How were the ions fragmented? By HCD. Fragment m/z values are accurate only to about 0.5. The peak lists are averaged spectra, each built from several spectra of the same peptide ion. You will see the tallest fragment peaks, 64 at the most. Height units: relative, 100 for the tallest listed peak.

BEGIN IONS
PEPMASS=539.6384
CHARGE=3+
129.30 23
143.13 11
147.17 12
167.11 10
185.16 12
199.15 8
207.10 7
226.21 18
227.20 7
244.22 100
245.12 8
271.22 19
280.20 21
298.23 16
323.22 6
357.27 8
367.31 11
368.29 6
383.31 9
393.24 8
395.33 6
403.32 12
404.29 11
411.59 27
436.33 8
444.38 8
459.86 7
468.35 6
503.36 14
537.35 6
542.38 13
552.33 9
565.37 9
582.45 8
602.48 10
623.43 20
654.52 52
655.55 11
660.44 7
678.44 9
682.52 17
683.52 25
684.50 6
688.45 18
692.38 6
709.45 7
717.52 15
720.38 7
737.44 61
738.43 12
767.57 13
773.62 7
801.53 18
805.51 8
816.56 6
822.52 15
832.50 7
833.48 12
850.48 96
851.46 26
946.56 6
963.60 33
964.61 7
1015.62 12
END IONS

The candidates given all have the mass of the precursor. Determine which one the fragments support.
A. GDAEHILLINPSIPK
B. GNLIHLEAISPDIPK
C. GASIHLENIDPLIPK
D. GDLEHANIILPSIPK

D = GDLEHANIILPSIPK. Number of matched b and y ions: 8 for A, 3 for B, 8 for C and 12 for D.

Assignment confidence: 99%
Assigned peaks:
| m/z | ion |
|---|---|
| 147.17 | y1+ |
| 226.21 | y2-H2O+ |
| 244.22 | y2+ |
| 271.22 | y5++ |
| 357.27 | y3+ |
| 444.38 | y4+ |
| 552.33 | b5+ |
| 623.43 | b6+ |
| 654.52 | y6+ |
| 655.55 | y6+ M+1 |
| 678.44 | b13-H2O++ |
| 720.38 | b7-NH3+ |
| 737.44 | b7+ |
| 738.43 | b7+ M+1 |
| 767.57 | y7+ |
| 832.50 | b8-H2O+ |
| 833.48 | b8-NH3+ |
| 850.48 | b8+ |
| 851.46 | b8+ M+1 |
| 946.56 | b9-NH3+ |
| 963.60 | b9+ |
| 964.61 | b9+ M+1 |